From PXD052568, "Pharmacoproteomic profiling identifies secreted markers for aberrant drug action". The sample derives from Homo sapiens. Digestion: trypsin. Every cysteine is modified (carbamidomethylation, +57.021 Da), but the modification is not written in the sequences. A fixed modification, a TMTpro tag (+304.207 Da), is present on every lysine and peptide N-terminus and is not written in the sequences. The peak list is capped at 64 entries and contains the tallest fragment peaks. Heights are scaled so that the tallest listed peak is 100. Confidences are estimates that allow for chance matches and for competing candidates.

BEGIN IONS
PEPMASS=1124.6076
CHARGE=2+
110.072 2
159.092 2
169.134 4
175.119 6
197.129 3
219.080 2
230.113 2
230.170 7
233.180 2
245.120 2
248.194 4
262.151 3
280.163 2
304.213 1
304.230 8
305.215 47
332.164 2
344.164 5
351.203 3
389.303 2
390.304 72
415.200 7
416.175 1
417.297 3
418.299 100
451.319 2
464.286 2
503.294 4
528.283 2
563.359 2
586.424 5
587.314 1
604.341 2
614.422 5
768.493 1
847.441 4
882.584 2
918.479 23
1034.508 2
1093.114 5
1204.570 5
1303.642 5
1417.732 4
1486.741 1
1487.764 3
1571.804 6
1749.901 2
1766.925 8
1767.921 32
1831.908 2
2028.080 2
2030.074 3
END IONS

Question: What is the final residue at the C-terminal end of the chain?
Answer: It is arginine (R).

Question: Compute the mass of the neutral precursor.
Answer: 2247.201 Da, found by subtracting 1.00728 from the m/z and multiplying the difference by 2.

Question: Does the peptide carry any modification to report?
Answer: Yes, namely oxidation on M4.

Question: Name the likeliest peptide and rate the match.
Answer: IPVM[Oxidation]ALVGNDAGWTQISR
ID confidence: firm, 99%

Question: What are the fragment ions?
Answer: 159.092 [imm W], 169.134 [PV-CO internal], 175.119 [y1+], 197.129 [PV internal], 219.080 [M[Oxidation]A internal], 230.113 [TQ internal], 262.151 [y2+], 305.215 [cleaved tag], 332.164 [M[Oxidation]AL internal], 344.164 [PVM[Oxidation] internal], 390.304 [a1+], 415.200 [PVM[Oxidation]A internal], 418.299 [b1+], 503.294 [y4+], 528.283 [PVM[Oxidation]AL internal], 586.424 [a3+], 587.314 [y5-NH3+], 604.341 [y5+], 614.422 [b3+], 768.493 [b5-CH4SO+], 847.441 [y7+], 918.479 [y8+], 1204.570 [y11+], 1303.642 [y12+], 1487.764 [y14+], 1766.925 [y17-CH4SO+]

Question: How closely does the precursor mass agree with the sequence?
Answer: The error is 0.0 ppm, given a calculated m/z of 1124.6076.

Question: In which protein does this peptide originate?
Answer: 2-hydroxyacyl-CoA lyase 2 (ILVBL, A1L0T0), residues 539 to 556.

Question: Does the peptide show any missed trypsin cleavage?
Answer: None were missed.

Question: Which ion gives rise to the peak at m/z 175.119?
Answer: Identity of m/z 175.119: y1+ - the last residue (R), charge 1+.